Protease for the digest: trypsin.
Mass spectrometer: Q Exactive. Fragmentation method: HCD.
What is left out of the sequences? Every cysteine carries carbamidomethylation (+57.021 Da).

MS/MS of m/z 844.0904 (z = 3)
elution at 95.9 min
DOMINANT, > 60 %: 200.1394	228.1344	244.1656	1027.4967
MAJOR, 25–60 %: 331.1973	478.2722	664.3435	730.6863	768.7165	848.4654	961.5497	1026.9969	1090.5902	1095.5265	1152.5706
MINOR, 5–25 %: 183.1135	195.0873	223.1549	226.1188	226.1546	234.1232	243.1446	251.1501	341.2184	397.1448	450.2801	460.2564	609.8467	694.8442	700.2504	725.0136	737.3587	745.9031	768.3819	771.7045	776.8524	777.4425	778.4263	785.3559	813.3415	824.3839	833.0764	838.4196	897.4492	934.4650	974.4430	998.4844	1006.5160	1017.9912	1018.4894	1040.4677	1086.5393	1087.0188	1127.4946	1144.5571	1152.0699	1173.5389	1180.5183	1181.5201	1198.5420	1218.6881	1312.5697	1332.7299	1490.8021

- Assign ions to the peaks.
  195.0873 -> int(HG) | 200.1394 -> a2 | 223.1549 -> int(IH-CO) | 226.1546 -> y2-H2O | 228.1344 -> b2 | 243.1446 -> int(NK) | 244.1656 -> y2 | 251.1501 -> int(IH) | 331.1973 -> y3 | 341.2184 -> b3 | 397.1448 -> int(HGSD) | 450.2801 -> a4 | 460.2564 -> y4-H2O | 478.2722 -> b4 | 609.8467 -> y10++ | 664.3435 -> y5 | 730.6863 -> y20+++ | 737.3587 -> b7 | 745.9031 -> y13++ | 768.3819 -> y21+++ | 768.7165 -> y21+++ M+1 | 776.8524 -> b15-NH3++ | 785.3559 -> b15++ | 824.3839 -> b8 | 838.4196 -> precursor-NH3+++ | 848.4654 -> y7 | 897.4492 -> y16++ | 961.5497 -> y8 | 998.4844 -> y18++ | 1017.9912 -> b19-H2O++ | 1018.4894 -> b19-NH3++ | 1026.9969 -> b19++ | 1027.4967 -> b19++ M+1 | 1040.4677 -> b10 | 1087.0188 -> y20-NH3++ | 1090.5902 -> y9 | 1095.5265 -> y20++ | 1127.4946 -> b11 | 1152.0699 -> y21++ | 1152.5706 -> y21++ M+1 | 1180.5183 -> b12-H2O | 1181.5201 -> b12-NH3 | 1198.5420 -> b12 | 1218.6881 -> y10 | 1312.5697 -> b13 | 1332.7299 -> y11 | 1490.8021 -> y13

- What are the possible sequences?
  NIIHGSDSTDSANKEIALWFSPK
Confidence in the match: very high
Alternatives: n/a